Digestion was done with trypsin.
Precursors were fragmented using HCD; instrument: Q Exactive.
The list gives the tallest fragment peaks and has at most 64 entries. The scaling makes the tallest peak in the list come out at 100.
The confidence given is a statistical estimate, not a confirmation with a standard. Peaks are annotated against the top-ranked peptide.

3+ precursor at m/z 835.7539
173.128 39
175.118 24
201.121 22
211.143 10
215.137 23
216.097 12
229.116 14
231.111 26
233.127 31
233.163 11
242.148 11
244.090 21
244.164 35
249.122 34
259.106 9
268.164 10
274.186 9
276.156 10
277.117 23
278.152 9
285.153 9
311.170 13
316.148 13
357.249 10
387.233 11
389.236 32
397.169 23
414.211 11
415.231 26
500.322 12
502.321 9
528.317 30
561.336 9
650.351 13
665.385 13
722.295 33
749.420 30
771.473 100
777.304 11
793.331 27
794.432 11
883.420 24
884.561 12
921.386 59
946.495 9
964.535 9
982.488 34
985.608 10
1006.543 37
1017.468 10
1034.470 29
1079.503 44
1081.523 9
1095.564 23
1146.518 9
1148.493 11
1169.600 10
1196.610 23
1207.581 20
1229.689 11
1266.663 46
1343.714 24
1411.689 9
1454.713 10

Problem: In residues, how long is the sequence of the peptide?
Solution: The peptide is 25 residues long.

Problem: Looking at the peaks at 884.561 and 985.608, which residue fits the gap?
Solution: It works out to 101.047, which fits threonine (T) (residue mass 101.048).

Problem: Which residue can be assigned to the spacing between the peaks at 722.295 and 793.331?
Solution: The peaks are 71.036 apart, matching alanine (A) with residue mass 71.037.

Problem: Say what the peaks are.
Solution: 244.16 [y(2) +PK], 357.25 [y(3) +L], 561.34 [y(5) +GF], 771.47 [y(7) +PL], 884.56 [y(8) +I], 985.61 [y(9) +T], 1343.71 [y(13)], 722.30 [b(8)], 793.33 [b(9) +A], 397.17 [b(9)^2], 921.39 [b(10) +Q], 1034.47 [b(11) +L], 244.09 [internal GDA], 268.16 [internal PLG], 415.23 [internal PLGF], 528.32 [internal PLGFL]

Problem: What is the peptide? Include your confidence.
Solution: HNANGGGNAQLQDGDATIPLGFLPK (near certain, 99%)

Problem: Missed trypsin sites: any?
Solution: There are none.

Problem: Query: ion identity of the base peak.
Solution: That peak, m/z 771.473, is y(7): the last 7 residues (PLGFLPK), charge 1+.

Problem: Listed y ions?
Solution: y2, y3, y5, y7, y8, y9 and y13.